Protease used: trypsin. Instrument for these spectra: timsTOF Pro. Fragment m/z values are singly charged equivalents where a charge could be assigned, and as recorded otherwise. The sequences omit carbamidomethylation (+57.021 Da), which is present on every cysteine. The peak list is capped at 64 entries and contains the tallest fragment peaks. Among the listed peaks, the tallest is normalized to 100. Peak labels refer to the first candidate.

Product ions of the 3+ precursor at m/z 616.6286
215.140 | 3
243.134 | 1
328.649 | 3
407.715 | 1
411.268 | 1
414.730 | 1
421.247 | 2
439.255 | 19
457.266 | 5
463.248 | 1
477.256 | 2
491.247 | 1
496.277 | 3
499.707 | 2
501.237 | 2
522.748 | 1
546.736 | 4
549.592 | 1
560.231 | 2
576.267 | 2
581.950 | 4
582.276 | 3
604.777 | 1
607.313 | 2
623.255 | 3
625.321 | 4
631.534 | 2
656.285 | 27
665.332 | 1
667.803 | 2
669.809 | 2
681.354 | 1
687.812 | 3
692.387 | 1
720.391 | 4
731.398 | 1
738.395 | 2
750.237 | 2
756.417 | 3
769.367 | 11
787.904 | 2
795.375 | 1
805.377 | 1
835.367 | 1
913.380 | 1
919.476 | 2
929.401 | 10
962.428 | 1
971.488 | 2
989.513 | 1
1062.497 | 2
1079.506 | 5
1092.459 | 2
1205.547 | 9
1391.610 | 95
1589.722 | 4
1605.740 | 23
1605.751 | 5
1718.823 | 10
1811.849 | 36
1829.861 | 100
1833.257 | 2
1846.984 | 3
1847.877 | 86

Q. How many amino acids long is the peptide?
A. It contains 14 residues.

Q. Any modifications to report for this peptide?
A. Yes, namely hydroxyisobutyrylation on K3.

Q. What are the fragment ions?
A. y5+ = 656.285, y5++ = 328.649, y6+ = 769.367, y7+ = 929.401, y8+ = 1092.459, y8++ = 546.736, y9+ = 1205.547, y10++ = 667.803, y11+ = 1391.610, y12+ = 1605.740, y13+ = 1718.823, b2+ = 243.134, b3+ = 457.266, b6+ = 756.417, b7+ = 919.476, b8+ = 1079.506, b3-H2O+ = 439.255, b4-H2O+ = 496.277, b5-H2O+ = 625.321, b6-H2O+ = 738.395, b8-NH3+ = 1062.497, a2+ = 215.140, precursor+ = 1847.877

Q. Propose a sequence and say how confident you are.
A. ELK[+86.0368]GELYCLPCHDK (0.90)

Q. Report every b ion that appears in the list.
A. b2, b3, b6, b7 and b8.

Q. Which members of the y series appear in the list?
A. y5, y6, y7, y8, y9, y10, y11, y12 and y13.

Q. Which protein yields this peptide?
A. LIM and senescent cell antigen-like-containing domain protein 1 (Lims1, Q99JW4), residues 174 to 187; the same sequence is also encoded elsewhere (other genes: 1).

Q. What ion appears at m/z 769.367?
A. Assignment for m/z 769.367: y6+, i.e. the last 6 residues (LPCHDK), charge 1+.